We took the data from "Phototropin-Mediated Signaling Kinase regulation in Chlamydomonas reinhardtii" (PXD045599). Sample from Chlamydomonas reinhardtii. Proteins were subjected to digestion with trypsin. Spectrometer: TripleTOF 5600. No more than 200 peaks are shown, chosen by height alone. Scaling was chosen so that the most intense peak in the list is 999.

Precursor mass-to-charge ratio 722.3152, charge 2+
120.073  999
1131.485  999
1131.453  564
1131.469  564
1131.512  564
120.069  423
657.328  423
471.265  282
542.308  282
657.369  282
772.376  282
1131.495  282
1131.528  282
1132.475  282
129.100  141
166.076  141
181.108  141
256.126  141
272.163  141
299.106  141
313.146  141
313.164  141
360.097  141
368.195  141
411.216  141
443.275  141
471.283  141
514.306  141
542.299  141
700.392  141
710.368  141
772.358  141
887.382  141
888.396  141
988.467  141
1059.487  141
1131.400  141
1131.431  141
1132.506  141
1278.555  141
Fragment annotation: 471.265 b5, 542.308 b6 +A, 657.328 b7 +D, 772.358 b8 +D, 887.382 b9 +D, 1131.453 b11 +ED, 443.275 a5, 514.306 a6
Peptide call: RSGGLADDDEDFF
How sure: 99%
Lower-ranked matches: nothing close
Modified residues: none
Formula: C61H86N16O25
Calculated mass: 1442.5950 Da
Intensity explained: 21%
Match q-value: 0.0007
Protein: Uncharacterized protein (CHLRE_10g452450v5, A0A2K3DB95)
Precursor neutral mass: 1442.616 Da
Order not shown by the fragments: R1-L5, E10-D11